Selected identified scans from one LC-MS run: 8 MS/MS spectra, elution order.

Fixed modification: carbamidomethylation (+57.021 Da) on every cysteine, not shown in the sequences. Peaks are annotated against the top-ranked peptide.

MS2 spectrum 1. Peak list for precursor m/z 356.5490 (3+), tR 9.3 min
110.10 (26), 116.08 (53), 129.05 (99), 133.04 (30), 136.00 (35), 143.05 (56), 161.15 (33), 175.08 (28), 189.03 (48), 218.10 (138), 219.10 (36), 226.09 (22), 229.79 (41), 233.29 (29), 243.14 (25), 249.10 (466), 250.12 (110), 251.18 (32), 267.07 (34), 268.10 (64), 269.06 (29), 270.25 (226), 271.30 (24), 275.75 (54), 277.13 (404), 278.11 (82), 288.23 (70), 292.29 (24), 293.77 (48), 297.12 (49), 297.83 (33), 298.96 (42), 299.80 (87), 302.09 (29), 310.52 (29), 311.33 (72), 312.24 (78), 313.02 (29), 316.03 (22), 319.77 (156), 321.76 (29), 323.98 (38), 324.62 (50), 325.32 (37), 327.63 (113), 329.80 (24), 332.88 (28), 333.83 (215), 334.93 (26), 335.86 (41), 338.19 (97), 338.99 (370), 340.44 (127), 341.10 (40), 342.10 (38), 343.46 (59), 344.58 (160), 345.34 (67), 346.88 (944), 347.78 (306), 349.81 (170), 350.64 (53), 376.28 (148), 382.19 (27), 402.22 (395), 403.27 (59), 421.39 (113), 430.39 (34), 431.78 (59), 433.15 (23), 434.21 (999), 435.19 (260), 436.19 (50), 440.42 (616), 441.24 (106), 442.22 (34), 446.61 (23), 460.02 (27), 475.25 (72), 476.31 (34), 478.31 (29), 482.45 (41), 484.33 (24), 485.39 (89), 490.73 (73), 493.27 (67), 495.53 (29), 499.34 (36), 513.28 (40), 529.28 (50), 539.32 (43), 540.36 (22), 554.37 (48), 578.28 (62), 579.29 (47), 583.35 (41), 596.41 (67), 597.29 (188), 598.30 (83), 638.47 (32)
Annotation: 440.42: y(8)++, 402.22: y(4)+, 270.25: y(5)++ or y(2)-H2O+, 333.83: b(6)++, 319.77: y(6)++, 376.28: y(7)++, 327.63: y(9)+++, 288.23: y(2)+, 403.27: y(4)+ M+1, 529.28: b(5)+, 189.03: b(2)+, 539.32: y(5)+, 175.08: y(1)+, 110.10: immonium H
Possible peptides:
* STKLVHGGLR | 99%

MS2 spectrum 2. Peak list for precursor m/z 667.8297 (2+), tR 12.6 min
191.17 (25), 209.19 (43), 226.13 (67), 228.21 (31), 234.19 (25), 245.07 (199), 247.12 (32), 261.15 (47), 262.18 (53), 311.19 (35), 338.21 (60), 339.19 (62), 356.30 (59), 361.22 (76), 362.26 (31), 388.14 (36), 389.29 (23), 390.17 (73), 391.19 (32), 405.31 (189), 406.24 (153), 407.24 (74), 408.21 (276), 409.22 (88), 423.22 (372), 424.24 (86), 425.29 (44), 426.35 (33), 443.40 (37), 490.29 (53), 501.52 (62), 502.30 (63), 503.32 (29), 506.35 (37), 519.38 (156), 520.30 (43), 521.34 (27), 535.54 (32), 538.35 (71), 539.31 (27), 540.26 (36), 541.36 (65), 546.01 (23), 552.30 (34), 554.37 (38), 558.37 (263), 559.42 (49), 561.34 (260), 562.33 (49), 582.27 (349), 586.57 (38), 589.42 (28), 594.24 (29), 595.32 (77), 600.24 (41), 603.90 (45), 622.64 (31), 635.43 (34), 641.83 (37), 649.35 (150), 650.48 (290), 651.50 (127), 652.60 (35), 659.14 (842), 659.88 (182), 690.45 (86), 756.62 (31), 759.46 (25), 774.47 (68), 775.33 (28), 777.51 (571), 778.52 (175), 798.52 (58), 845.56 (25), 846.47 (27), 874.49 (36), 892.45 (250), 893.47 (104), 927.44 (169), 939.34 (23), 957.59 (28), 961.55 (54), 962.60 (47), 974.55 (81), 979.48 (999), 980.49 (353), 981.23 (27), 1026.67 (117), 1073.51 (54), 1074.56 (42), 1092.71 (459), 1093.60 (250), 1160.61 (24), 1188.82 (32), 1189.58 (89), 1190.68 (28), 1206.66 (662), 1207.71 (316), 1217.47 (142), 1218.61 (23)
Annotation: 979.48: y(9)+, 659.14: precursor-H2O++, 1206.66: y(11)+, 777.51: y(7)+, 1092.71: y(10)+, 423.22: b(8)++, 980.49: y(9)+ M+1, 1207.71: y(11)+ M+1, 558.37: b(5)+, 561.34: y(5)+, 892.45: y(8)+, 1093.60: y(10)+ M+1, 778.52: y(7)+ M+1, 893.47: y(8)+ M+1, 1189.58: y(11)-NH3+, 690.45: y(6)+, 974.55: b(9)+, 361.22: y(3)+, 774.47: b(7)+, 226.13: b(2)-NH3+, 541.36: b(5)-NH3+, 339.19: b(3)-NH3+, 338.21: b(3)-H2O+, 356.30: b(3)+, 961.55: y(9)-H2O+, 1073.51: b(10)+, 490.29: y(4)+, 262.18: y(2)+, 559.42: b(5)+ M+1, 562.33: y(5)+ M+1, 443.40: b(4)+, 540.26: b(5)-H2O+, 874.49: y(8)-H2O+, 775.33: b(7)+ M+1, 1190.68: y(11)-NH3+ M+1, 957.59: b(9)-NH3+, 845.56: b(8)+, 759.46: y(7)-H2O+, 1160.61: b(11)+
Possible peptides:
* KNISDSEAEVSR | 99%

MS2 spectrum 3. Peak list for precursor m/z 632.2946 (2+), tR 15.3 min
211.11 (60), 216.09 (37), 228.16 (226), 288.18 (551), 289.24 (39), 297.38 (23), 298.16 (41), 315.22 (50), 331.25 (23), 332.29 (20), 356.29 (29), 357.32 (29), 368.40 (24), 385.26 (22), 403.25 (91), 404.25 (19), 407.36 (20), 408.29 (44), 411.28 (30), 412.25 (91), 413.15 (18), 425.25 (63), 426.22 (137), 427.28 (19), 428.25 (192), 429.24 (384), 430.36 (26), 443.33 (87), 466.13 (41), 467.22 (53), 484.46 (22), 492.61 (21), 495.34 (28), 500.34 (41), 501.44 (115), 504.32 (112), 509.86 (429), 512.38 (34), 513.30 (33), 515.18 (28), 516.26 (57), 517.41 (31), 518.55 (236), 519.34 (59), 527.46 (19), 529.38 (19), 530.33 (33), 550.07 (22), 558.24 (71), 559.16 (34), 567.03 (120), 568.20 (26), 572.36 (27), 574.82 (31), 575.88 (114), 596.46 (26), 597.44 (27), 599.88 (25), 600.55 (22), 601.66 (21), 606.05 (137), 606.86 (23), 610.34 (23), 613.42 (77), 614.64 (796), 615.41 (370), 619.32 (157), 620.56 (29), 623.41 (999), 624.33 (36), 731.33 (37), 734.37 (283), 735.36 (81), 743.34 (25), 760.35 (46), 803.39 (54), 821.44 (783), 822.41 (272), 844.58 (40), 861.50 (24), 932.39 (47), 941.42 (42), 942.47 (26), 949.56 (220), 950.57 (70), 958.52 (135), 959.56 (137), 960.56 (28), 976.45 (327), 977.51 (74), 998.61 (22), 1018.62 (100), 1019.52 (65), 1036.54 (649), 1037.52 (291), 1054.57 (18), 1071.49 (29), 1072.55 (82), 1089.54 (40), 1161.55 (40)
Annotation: 623.41: precursor-H2O++, 821.44: y(7)+, 1036.54: y(9)+, 288.18: y(2)+, 509.86: y(9)-H2O++, 976.45: b(9)+, 1037.52: y(9)+ M+1, 734.37: y(6)+, 822.41: y(7)+ M+1, 228.16: b(2)+, 949.56: y(8)+, 619.32: y(5)+, 426.22: b(4)-NH3+, 567.03: y(10)-H2O++, 575.88: y(10)++, 504.32: y(4)+, 403.25: y(3)+, 443.33: b(4)+, 1072.55: b(10)-NH3+, 735.36: y(6)+ M+1, 977.51: b(9)+ M+1, 950.57: y(8)+ M+1, 425.25: b(4)-H2O+, 211.11: b(2)-NH3+, 803.39: y(7)-H2O+, 315.22: b(3)+, 932.39: y(8)-NH3+, 760.35: b(7)+, 298.16: b(3)-NH3+, 1089.54: b(10)+, 512.38: b(5)-H2O+, 530.33: b(5)+, 1071.49: b(10)-H2O+, 743.34: b(7)-NH3+, 861.50: b(8)+, 385.26: y(3)-H2O+, 427.28: b(4)-NH3+ M+1, 404.25: y(3)+ M+1
Possible peptides:
* LNSQSDDTDIR | 99%

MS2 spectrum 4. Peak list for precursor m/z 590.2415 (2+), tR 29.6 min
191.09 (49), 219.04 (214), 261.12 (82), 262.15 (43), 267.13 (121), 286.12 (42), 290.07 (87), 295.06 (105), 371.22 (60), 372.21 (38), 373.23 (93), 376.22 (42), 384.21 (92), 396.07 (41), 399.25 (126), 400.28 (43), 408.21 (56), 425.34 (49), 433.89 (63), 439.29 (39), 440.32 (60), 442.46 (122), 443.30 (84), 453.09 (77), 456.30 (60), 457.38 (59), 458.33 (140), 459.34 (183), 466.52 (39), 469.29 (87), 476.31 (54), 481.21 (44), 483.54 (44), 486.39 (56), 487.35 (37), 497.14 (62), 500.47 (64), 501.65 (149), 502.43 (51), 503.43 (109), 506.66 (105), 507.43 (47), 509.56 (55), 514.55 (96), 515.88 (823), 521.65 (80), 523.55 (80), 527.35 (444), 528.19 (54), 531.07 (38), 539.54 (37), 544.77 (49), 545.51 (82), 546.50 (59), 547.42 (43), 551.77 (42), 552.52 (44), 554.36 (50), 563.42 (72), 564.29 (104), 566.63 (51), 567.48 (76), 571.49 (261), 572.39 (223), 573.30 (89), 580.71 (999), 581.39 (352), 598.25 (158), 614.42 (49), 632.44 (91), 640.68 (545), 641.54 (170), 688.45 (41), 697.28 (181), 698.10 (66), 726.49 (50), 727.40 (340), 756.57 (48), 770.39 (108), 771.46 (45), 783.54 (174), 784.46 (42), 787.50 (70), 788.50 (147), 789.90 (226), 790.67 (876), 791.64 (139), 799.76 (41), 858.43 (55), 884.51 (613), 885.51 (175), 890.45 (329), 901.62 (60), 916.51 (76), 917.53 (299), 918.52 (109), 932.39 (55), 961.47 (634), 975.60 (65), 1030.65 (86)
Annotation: 961.47: y(7)+, 581.39: precursor-H2O++, 727.40: y(5)+, 890.45: y(6)+, 219.04: b(2)+, 598.25: y(4)+, 564.29: b(5)-H2O+, 469.29: y(3)+, 290.07: b(3)+, 191.09: a(2)+
Possible peptides:
* SMAYEEYMR | 98%

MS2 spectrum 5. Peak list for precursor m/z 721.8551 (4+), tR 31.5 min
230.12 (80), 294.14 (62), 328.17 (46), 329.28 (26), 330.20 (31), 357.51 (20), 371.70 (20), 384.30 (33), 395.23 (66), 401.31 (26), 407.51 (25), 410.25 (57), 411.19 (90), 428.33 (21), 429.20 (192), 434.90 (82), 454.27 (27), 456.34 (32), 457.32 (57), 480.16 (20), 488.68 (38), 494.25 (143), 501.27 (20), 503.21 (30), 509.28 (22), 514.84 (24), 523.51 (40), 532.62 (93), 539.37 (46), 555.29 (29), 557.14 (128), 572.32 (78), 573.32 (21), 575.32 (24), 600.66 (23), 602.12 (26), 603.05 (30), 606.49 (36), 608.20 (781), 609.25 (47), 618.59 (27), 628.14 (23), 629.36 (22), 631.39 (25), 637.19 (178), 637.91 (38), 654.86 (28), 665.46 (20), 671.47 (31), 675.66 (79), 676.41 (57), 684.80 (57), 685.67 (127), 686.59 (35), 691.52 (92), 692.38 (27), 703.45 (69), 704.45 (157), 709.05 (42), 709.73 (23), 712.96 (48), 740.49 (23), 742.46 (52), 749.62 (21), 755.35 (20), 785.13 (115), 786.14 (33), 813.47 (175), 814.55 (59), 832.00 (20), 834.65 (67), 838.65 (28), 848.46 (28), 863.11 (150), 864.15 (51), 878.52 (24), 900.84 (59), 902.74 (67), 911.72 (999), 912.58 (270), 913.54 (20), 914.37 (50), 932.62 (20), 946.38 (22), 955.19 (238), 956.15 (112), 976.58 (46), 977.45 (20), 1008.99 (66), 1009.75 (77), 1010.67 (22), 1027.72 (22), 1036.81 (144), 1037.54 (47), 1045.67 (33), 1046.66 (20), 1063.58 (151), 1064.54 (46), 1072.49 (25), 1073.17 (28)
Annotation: 911.72: y(16)++, 608.20: y(16)+++, 955.19: y(17)++, 429.20: b(4)+, 637.19: y(17)+++, 813.47: b(8)+, 1063.58: b(10)+, 863.11: y(15)++, 1036.81: y(18)++, 785.13: y(13)++, 532.62: b(10)++, 691.52: y(18)+++, 411.19: b(4)-H2O+, 434.90: y(7)++, 814.55: b(8)+ M+1, 742.46: b(7)+, 976.58: b(9)+, 1064.54: b(10)+ M+1, 977.45: b(9)+ M+1, 755.35: y(6)+
Possible peptides:
* NAKDLSLAYSPGVAEPCKDIHEDINK | 99%

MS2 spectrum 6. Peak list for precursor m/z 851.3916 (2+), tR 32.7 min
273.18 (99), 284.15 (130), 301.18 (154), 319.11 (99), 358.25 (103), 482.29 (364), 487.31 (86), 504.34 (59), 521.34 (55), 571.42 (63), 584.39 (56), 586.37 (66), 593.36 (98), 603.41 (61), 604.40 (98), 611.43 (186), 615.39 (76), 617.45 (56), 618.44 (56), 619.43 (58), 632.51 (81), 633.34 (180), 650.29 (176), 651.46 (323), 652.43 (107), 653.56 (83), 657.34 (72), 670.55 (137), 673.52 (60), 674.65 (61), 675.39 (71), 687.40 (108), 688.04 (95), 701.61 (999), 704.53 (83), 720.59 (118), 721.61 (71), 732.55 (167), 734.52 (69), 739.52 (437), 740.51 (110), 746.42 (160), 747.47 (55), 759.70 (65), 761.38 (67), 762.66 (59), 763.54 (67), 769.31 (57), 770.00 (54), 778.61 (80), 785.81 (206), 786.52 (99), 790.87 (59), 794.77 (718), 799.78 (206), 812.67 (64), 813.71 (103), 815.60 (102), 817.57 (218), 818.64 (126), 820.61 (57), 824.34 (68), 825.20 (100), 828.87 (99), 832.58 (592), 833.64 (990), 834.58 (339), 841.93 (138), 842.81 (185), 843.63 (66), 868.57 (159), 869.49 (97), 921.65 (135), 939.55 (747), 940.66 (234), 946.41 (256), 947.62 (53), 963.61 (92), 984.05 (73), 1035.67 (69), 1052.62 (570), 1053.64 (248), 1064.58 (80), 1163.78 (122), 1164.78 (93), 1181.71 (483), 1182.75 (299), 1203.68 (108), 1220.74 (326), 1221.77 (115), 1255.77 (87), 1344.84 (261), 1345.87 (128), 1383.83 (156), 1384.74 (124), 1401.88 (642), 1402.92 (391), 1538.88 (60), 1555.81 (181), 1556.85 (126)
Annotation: 701.61: y(12)++, 939.55: y(8)+, 794.77: y(13)++, 1401.88: y(12)+, 1052.62: y(9)+, 1181.71: y(10)+, 739.52: y(6)+, 1402.92: y(12)+ M+1, 482.29: y(4)+, 1220.74: b(10)+, 1182.75: y(10)+ M+1, 1344.84: y(11)+, 1053.64: y(9)+ M+1, 940.66: y(8)+ M+1, 817.57: b(7)-NH3+, 611.43: y(5)+, 842.81: precursor-H2O++, 1555.81: b(13)+, 633.34: b(5)-NH3+, 650.29: b(5)+, 746.42: b(6)-NH3+, 868.57: y(7)+, 1383.83: b(11)+ or y(12)-H2O+, 301.18: b(2)+, 1345.87: y(11)+ M+1, 818.64: b(7)-NH3+ M+1, 1556.85: b(13)+ M+1, 1221.77: b(10)+ M+1, 740.51: y(6)+ M+1, 1203.68: b(10)-NH3+, 358.25: b(3)+, 273.18: a(2)+, 593.36: y(5)-H2O+, 869.49: y(7)+ M+1, 963.61: b(8)+, 778.61: b(13)++, 1035.67: y(9)-NH3+, 763.54: b(6)+, 1538.88: b(13)-NH3+, 504.34: b(4)-NH3+, 747.47: b(6)-NH3+ M+1, 521.34: b(4)+
Possible peptides:
* NWGYELAEKEYGDK | 99%

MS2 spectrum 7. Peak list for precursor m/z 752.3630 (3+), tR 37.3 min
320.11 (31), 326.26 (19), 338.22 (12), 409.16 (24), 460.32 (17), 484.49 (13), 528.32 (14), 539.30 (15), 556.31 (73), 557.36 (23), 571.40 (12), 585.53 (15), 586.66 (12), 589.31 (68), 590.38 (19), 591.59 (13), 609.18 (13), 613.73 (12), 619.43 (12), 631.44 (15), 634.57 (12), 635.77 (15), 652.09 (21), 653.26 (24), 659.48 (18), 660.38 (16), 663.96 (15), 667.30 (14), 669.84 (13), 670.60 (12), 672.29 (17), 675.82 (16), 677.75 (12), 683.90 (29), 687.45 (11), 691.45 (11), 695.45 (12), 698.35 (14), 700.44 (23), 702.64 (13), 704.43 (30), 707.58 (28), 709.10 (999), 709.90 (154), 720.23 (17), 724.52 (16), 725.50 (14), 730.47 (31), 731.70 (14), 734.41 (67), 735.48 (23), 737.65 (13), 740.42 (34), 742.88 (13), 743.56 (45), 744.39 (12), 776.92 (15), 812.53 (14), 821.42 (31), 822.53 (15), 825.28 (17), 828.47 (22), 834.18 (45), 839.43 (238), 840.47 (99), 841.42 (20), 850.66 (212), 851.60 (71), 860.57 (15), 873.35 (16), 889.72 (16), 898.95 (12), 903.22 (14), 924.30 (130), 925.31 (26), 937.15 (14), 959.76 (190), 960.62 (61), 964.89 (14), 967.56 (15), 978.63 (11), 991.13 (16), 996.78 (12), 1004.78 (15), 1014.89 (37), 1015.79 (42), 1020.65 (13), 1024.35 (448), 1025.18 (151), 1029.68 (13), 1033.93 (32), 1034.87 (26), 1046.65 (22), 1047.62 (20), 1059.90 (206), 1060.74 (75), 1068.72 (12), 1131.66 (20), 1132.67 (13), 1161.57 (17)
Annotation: 709.10: y(13)++, 1024.35: y(19)++, 839.43: b(8)+, 850.66: y(16)++, 1059.90: y(20)++, 959.76: y(18)++ or y(9)+, 924.30: y(17)++, 840.47: b(8)+ M+1, 556.31: b(5)+, 589.31: y(5)+, 834.18: b(16)++, 320.11: b(3)-H2O+, 821.42: b(8)-H2O+, 704.43: y(6)+, 409.16: b(4)+, 653.26: b(6)+, 557.36: b(5)+ M+1, 1046.65: y(10)+, 590.38: y(5)+ M+1, 822.53: b(8)-H2O+ M+1
Possible peptides:
* HAEAFPADVRDSAAIDEITAR | 90%

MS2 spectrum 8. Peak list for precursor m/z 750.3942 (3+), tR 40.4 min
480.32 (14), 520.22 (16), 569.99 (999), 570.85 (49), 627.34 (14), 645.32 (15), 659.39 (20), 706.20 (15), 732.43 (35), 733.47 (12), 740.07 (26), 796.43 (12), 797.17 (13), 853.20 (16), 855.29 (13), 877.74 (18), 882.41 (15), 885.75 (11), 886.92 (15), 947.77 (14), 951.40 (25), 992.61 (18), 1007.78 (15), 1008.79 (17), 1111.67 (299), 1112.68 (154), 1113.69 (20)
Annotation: 569.99: y(9)++, 1111.67: b(11)+, 1112.68: b(11)+ M+1, 740.07: y(12)++, 951.40: y(16)++
Possible peptides:
* FSGGPVIIPKDPRFEEYGLK | 90%

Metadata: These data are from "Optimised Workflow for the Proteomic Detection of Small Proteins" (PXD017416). The sample material stems from Bacillus subtilis subsp. subtilis str. 168. The proteins underwent trypsin digestion. The technique used to fragment the peptides was CID. Expect fragment mass errors of up to 0.5 m/z.